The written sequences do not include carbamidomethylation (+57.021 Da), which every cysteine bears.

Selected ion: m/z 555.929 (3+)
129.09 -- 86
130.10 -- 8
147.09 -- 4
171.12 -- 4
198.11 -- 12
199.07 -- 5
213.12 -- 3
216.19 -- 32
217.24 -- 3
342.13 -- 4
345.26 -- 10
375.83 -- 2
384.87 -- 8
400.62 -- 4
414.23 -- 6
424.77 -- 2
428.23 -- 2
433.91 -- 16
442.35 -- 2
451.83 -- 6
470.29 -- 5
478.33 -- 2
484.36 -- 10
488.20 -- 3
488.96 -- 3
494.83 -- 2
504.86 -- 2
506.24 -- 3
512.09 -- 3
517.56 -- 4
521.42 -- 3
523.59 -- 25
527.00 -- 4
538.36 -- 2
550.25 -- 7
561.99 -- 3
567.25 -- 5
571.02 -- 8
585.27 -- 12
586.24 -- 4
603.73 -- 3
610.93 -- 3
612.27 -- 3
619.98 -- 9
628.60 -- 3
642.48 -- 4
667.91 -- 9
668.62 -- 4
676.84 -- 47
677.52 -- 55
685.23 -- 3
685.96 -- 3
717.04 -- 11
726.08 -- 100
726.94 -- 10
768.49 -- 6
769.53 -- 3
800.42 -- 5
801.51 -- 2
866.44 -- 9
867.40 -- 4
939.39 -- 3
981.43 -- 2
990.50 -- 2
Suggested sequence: SKPDEKDPEKS(ph)PTK [98%]
Chemical formula: C67H113N18O29P
Explained intensity: 68%
Precursor neutral mass: 1664.765 Da
Order not fixed by the main ion series: S1-K2, E5-K6, P8-S11, P12-T13
Identified fragments:
- 129.09: y1-H2O
- 147.09: y1
- 198.11: b2-H2O
- 216.19: b2
- 345.26: y3
- 384.87: y7-H3PO4 2+
- 414.23: y4-H3PO4
- 428.23: b4
- 433.91: y7 2+
- 442.35: y8-H3PO4 2+
- 484.36: y12 3+
- 523.59: parent-H3PO4 3+
- 571.02: y10-H3PO4 2+
- 612.27: b11-H3PO4 2+
- 619.98: y10 2+
- 628.60: y11-H3PO4 2+
- 677.52: y11 2+
- 717.04: y12-H2O 2+
- 726.08: y12 2+
- 768.49: y7-H3PO4
- 800.42: b7
- 801.51: b7 M+1
- 866.44: y7
- 867.40: y7 M+1
- 981.43: y8

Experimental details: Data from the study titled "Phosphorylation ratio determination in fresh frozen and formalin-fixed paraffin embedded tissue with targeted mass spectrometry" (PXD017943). Sampled organism(s): Homo sapiens. Experimental condition: material: fresh frozen brain tissue; clinical group: normal brain. The instrument was Orbitrap Fusion Lumos. Low-resolution MS/MS; allow 0.5 m/z on fragment masses.